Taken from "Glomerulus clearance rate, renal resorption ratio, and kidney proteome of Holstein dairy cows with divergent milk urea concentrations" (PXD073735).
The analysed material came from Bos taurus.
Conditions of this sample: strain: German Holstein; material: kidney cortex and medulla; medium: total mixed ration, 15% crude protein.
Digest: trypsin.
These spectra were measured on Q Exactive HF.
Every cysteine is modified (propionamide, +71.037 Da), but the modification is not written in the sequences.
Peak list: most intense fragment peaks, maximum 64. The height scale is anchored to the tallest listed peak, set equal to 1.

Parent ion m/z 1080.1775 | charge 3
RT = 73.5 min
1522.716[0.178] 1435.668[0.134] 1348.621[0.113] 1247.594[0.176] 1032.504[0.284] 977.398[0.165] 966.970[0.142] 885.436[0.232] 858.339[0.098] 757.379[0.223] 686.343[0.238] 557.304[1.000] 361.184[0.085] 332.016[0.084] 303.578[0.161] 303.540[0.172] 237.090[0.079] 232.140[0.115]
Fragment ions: 232.140: y2 +GR, 361.184: y3 +E, 557.304: y5 +PV, 686.343: y6 +E, 757.379: y7 +A, 885.436: y8 +Q, 1032.504: y9 +F, 1247.594: y11 +SQ, 1348.621: y12 +T, 1435.668: y13 +S, 1522.716: y14 +S, 966.970: y18^2, 977.398: b9, 858.339: b8-H2O
Peptide: SDTEQSEVTLSEPSILSSTSQFQAEPVEGR
ID confidence: 90%
Not ruled out: n/a
Modified residues: none
Formula: C135H216N36O56
Calculated mass: 3237.5161 Da
Precursor mass error: -1.7 ppm
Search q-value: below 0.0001
Taxon: Bos taurus
Order taken from the database: S1-T9, L10-E12, P13-L16, S20-Q21, P26-V27, G29-R30